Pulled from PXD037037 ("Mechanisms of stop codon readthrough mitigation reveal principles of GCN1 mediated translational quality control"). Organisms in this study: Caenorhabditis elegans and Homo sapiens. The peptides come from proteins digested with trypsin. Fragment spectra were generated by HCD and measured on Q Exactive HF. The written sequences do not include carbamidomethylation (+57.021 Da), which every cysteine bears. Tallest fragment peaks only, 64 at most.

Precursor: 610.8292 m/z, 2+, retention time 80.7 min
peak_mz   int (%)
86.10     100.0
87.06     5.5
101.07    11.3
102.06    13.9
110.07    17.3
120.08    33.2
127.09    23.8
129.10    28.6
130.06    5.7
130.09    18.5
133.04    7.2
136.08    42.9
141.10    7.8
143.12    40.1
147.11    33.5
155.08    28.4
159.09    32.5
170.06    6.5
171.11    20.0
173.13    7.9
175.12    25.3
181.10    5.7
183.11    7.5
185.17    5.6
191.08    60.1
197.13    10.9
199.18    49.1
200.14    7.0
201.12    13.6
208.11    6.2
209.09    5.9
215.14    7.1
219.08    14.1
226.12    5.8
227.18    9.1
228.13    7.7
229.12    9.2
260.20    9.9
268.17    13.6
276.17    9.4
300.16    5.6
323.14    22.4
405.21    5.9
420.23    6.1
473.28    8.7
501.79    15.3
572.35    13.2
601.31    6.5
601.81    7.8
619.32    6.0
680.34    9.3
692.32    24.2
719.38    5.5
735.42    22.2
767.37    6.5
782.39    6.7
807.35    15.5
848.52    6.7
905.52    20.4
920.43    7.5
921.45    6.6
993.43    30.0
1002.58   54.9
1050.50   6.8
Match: M(+15.99)APGLYVQAVR 99%
Monoisotopic mass: 1219.6383 Da
Precursor error: +4.5 ppm
Bonds covered: 6 of 10
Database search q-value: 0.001
From protein: Erlin (erl-1, A3QMC6)
Location: 157-167
Protein's organism: Caenorhabditis elegans
Order not fixed by the main ion series: M1-A2, G4-L5, Q8-V10
Annotation: 86.10 imm(L/I); 101.07 imm(Q); 136.08 imm(Y); 155.08 b2-CH4SO; 175.12 y1; 191.08 a2; 219.08 b2; 226.12 internal APG; 268.17 internal PGL; 473.28 y4; 501.79 y9²⁺; 572.35 y5; 735.42 y6; 905.52 y8; 1002.58 y9